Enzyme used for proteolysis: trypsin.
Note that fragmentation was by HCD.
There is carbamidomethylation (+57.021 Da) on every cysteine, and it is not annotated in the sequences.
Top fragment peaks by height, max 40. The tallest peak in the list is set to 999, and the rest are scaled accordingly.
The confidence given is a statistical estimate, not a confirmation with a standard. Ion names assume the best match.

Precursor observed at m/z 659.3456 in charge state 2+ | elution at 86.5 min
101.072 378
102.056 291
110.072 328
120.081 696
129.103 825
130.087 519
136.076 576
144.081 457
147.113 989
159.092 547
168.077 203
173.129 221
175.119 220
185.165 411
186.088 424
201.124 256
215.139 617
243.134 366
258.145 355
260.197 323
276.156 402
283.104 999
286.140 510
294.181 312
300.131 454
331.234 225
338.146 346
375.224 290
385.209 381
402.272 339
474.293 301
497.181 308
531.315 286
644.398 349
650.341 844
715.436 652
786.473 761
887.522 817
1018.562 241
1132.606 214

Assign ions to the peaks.
101.072 is a1; 129.103 is y1-H2O; 130.087 is y1-NH3; 147.113 is y1; 168.077 is b2-H2O; 186.088 is b2; 215.139 is internal LQ(deam)-CO; 243.134 is internal LQ(deam); 260.197 is y2; 283.104 is b3-NH3; 300.131 is b3; 331.234 is y3; 385.209 is internal AALQ(deam); 402.272 is y4; 531.315 is y5; 644.398 is y6; 650.341 is prec-H2O++; 715.436 is y7; 786.473 is y8; 887.522 is y9; 1018.562 is y10; 1132.606 is y11

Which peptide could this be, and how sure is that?
QGNMTAALQ(deam)AALK
Certainty: near certain

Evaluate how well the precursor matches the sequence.
The theoretical m/z is 659.3452, which gives an error of +0.6 ppm.

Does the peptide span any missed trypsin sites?
No.